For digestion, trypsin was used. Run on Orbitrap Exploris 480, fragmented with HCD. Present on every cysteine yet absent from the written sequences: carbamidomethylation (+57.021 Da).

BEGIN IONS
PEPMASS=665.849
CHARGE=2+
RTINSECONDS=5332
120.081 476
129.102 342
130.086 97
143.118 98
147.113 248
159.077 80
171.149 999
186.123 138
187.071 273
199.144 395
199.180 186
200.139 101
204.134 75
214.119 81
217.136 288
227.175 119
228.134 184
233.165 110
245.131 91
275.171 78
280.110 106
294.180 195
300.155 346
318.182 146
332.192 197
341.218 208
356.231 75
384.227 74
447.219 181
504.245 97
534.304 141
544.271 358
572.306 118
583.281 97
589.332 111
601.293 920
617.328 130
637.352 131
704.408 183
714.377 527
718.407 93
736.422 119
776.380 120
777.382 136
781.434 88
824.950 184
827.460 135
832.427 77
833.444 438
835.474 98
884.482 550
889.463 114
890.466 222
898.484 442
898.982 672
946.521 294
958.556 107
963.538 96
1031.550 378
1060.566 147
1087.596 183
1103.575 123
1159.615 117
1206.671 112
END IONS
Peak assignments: y(7) = 601.293, b(9) = 884.482, y(8) = 714.377, immonium F = 120.081, y(11) = 1031.550, y(6) = 544.271, b(3) = 300.155, y(1)-H2O = 129.102, b(2) = 187.071, y(1) = 147.113, int. GIIG = 341.218, y(4) = 332.192, b(4) = 447.219, int. LFG = 318.182, y(2)-H2O = 186.123, y(9) = 827.460, b(6) = 617.328, a(6) = 589.332, y(1)-NH3 = 130.086, b(5) = 504.245, y(7)-H2O = 583.281, a(2) = 159.077, y(3) = 275.171, y(2) = 204.134
Hits:
* GELFGIIGPDGAGK (confidence 0.70)
* GEIFGLIGPDGAGK (confidence 0.10)
* GELFGLIGPDGAGK (confidence 0.10)
The I/L forms fit the peaks equally well.
Measured neutral mass: 1329.683 Da
Further peaks fit a co-eluting peptide: VVFSNLQDKQVVTELFK/3 at m/z 665.37, with b(2) = 199.144, y(2) = 294.180, y(5) = 637.352, y(6) = 736.422, b(10) = 1159.615, y(10) = 1206.671